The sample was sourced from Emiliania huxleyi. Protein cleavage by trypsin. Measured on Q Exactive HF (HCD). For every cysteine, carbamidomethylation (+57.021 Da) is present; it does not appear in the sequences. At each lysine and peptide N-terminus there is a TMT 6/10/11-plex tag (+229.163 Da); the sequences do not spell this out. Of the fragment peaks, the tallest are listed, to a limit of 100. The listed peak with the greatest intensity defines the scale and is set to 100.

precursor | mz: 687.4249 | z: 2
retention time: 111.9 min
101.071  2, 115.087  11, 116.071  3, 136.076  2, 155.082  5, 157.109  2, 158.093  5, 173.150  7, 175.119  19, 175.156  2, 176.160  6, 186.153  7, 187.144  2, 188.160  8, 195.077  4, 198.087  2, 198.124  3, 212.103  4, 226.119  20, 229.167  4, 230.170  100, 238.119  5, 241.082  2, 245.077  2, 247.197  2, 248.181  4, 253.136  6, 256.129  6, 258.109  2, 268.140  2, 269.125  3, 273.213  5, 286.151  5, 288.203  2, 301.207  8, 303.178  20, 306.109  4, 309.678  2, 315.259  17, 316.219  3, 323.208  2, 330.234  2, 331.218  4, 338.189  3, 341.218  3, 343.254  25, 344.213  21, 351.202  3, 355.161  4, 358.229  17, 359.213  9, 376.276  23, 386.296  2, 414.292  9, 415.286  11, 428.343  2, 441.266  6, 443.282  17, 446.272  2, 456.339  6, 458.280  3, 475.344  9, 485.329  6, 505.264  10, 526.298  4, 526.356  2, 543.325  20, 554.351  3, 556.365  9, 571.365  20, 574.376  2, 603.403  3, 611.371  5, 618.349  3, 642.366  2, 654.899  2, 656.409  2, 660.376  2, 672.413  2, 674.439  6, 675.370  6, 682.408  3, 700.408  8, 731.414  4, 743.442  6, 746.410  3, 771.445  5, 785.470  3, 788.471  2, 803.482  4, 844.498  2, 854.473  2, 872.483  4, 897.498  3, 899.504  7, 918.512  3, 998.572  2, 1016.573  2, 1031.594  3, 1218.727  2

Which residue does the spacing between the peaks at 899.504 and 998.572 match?
Delta = 99.068; match: valine (V) (residue mass 99.068).

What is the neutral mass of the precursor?
1372.835 Da. Working: subtract the proton mass 1.00728 from the m/z, then multiply by 2.

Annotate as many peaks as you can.
101.071 is imm(Q), 230.170 is intact tag, 315.259 is a1, 343.254 is b1, 376.276 is y1, 428.343 is a2, 456.339 is b2, 475.344 is y2, 571.365 is b3, 603.403 is y3, 672.413 is a4, 674.439 is y4, 700.408 is b4, 771.445 is b5, 785.470 is y5-18, 803.482 is y5, 899.504 is b6, 918.512 is y6, 998.572 is b7, 1031.594 is y7

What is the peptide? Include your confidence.
* LIDEAQVK	almost certain

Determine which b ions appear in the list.
b1, b2, b3, b4, b5, b6 and b7.

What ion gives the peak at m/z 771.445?
It is b5 at m/z 771.445: the first 5 residues (LIDEA), charge 1+.

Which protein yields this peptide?
Glucose-6-phosphate isomerase (EHUX00137_LOCUS16099, A0A7S3S8E4), residues 64 to 71 (not unique: other genes encoding it, 3).